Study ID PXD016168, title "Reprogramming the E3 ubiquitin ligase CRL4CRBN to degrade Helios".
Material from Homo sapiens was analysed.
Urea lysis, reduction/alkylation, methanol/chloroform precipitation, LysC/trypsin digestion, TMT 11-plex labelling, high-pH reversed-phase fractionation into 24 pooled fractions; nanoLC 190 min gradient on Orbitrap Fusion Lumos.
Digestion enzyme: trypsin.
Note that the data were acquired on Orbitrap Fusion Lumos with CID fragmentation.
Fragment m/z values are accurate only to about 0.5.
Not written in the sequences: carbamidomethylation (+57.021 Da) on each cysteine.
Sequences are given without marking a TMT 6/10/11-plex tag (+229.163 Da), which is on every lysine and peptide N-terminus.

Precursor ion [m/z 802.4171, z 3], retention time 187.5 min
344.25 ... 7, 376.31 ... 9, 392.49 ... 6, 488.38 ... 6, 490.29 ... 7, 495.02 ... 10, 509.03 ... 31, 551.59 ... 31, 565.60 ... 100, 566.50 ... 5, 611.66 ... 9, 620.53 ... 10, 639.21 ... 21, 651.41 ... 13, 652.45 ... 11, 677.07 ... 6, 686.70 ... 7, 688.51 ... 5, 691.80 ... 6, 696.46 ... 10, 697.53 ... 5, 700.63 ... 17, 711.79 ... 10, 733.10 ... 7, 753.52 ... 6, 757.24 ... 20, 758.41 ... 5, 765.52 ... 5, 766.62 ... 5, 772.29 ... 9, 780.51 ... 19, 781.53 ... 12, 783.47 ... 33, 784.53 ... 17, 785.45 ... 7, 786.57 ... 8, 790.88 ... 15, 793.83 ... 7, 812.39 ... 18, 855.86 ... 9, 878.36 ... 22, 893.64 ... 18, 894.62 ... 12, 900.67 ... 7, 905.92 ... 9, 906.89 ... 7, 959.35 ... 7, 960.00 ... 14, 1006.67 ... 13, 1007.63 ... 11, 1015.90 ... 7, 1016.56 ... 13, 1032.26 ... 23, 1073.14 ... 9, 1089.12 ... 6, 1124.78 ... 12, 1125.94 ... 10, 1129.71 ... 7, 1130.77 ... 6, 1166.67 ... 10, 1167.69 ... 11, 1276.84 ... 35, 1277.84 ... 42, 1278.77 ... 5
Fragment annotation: 488.38 -> y4, 651.41 -> y5 +Y, 780.51 -> y6 +E, 893.64 -> y7 +L, 1006.67 -> y8 +L, 1166.67 -> y9 +C, 812.39 -> y14^2+, 855.86 -> y15^2+ +S, 1032.26 -> y18^2+ +SHE, 696.46 -> b4, 783.47 -> b5 +S, 392.49 -> b5^2+, 620.53 -> b10^2+, 700.63 -> b11^2+ +C, 757.24 -> b12^2+ +L, 878.36 -> b14^2+ +LE, 765.52 -> b5-H2O, 697.53 -> b4 isotope, 781.53 -> y6 isotope, 784.53 -> b5 isotope, 894.62 -> y7 isotope
First choice: ISHESPGSSQCLLEYLLSR
Posterior probability: 99%
Other contenders: none
PTMs: only the fixed ones
Elemental formula: C101[13C]4H170N27[15N]O34S
Calculated mass: 2404.2260 Da
Explained intensity: 35%
Bonds covered: 9 of 18
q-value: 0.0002
Taxon: Homo sapiens